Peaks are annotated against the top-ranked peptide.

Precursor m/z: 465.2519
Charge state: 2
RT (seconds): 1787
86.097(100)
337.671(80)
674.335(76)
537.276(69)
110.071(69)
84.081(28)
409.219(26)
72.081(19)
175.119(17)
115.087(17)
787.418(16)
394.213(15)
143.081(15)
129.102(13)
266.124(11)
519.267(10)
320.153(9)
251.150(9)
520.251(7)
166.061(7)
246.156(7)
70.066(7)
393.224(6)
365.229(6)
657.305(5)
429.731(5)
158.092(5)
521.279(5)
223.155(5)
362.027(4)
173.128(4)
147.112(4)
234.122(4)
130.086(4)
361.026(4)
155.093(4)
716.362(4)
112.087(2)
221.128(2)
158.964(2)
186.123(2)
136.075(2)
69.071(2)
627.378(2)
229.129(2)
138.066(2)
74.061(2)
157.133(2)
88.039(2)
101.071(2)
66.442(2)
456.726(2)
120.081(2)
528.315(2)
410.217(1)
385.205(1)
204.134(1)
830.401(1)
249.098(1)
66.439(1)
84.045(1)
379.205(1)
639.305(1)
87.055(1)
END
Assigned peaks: [(84.05, "imm(Q-NH3)"), (86.10, "imm(L/I)"), (101.07, "imm(Q)"), (110.07, "imm(H)"), (112.09, "imm(R-NH3)"), (115.09, "a2"), (136.08, "imm(Y)"), (143.08, "b2"), (158.09, "y1-NH3"), (175.12, "y1"), (223.16, "internal IH-CO"), (229.13, "y2-NH3"), (246.16, "y2"), (251.15, "internal IH"), (266.12, "internal HQ"), (337.67, "y5 2+"), (365.23, "a4"), (379.21, "internal IHQ"), (393.22, "b4"), (394.21, "y6 2+"), (409.22, "y3"), (429.73, "y7 2+"), (519.27, "y4-H2O"), (520.25, "y4-NH3"), (521.28, "b5"), (537.28, "y4"), (657.31, "y5-NH3"), (674.34, "y5"), (787.42, "y6")]
Matches: {"AAIHQYAR": "99%"}
Chemical formula: C41H64N14O11
Calculated monoisotopic mass: 928.4879 Da
Error: +1.4 ppm
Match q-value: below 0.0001
Precursor neutral mass: 928.489 Da
Residues the ladder does not order: none

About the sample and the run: The sample derives from Saccharomyces cerevisiae. Sample details: material: whole cell lysate, affinity pulldown eluate; medium: YPD; time: mid-exponential phase. The digestion used trypsin. Instrument for these spectra: Q Exactive.